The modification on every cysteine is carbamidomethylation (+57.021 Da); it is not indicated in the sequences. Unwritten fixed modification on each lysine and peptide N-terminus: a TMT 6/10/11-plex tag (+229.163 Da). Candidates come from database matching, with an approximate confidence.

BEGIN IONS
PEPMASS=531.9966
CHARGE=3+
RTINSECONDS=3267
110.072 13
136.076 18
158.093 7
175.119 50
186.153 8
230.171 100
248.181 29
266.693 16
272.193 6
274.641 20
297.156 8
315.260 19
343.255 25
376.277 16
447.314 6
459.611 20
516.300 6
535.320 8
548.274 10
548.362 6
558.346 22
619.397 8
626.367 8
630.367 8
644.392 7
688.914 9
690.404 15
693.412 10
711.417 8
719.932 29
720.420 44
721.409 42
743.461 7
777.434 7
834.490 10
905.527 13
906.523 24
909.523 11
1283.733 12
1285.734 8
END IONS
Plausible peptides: {"ITNYIVEKR": "very strong"}
Mods: only the fixed ones; Elemental formula: C67[13C]8H126N16[15N]2O19; Monoisotopic mass: 1592.9656 Da; Mass error: +1.5 ppm; Backbone bonds with an ion: 6 of 8; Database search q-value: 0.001; Organism: Homo sapiens; Order not shown by the fragments: T2-N3, V6-E7
Peak assignments:
ion	m/z
immonium Y	136.076
y1-NH3	158.093
y1	175.119
intact tag	230.171
y2^2+	266.693
a1	315.260
b1	343.255
b3	558.346
y8^2+	626.367
y3-NH3	644.392
a4	693.412
b4	721.409
y4-NH3	743.461
b5	834.490

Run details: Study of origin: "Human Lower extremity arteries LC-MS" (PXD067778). Sample from Homo sapiens. Recorded for this sample: material: lower extremity artery. The digestion used trypsin. Acquisition: HCD on TripleTOF 5600.